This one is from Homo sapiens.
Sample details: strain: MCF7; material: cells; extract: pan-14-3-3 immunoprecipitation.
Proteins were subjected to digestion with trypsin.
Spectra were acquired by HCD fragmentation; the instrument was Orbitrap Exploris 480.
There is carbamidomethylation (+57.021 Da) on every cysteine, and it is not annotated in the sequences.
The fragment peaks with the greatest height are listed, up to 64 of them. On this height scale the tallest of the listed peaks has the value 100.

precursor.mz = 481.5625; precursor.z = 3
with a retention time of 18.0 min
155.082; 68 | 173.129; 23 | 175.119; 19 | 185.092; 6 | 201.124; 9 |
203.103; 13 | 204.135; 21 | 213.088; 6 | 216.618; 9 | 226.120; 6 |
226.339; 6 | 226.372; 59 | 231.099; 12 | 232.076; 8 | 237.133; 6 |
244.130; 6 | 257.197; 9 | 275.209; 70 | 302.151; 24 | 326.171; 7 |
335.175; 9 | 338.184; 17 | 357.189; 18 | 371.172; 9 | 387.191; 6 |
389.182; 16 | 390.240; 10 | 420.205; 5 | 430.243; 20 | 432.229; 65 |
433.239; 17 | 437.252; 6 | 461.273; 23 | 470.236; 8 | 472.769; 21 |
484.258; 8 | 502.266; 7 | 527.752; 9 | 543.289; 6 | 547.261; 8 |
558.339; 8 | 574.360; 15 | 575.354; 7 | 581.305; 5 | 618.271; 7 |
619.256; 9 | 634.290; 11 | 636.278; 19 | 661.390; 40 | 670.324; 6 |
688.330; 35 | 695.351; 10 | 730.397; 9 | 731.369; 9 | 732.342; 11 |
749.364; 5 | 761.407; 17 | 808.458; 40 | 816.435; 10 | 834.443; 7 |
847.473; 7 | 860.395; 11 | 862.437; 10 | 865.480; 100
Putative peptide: SLHVGSNNSDPMGK
Certainty: 0.99
Modified residues: none
Chemical formula: C58H95N19O22S
Precursor mass error: +2.6 ppm
Matched intensity: 18%
Bonds covered: 10 of 13
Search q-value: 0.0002
Protein match: SAM and SH3 domain-containing protein 1 (SASH1, O94885)
Taxon: Homo sapiens
Measured neutral mass: 1441.666 Da
Matched peaks:
y4 432.229
a2 173.129
y2 204.135
b3 338.184
y6 634.290
b7 695.351
b2 201.124
y4(2+) 216.618
y3 335.175
y5 547.261
b4 437.252
b6 581.305